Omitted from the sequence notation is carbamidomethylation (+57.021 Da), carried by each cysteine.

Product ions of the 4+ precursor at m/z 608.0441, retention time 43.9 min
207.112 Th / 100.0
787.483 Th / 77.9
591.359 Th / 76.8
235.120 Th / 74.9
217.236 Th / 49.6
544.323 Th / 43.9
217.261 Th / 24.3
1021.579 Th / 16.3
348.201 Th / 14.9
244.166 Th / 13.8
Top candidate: AYDGDKGPNTGGM[Oxidation]GAYAPVPHLPK
Certainty: about even, 60%
Alternative assignments: other, about even, 40%
What each peak is: {"a2": 207.112, "int. PH": 235.120, "y2": 244.166, "int. PHL": 348.201, "int. PVPHL": 544.323, "y5": 591.359, "y7": 787.483, "y9": 1021.579}

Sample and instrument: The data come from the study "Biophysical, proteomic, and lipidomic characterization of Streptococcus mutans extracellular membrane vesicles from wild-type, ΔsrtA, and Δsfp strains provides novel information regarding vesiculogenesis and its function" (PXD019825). Source species: Streptococcus mutans serotype C. Experimental condition: material: cytoplasmic membrane; medium: Terleckyj defined medium; genotype: sfp deletion. Enzyme used for proteolysis: trypsin. The experiment used Q Exactive HF as its mass spectrometer.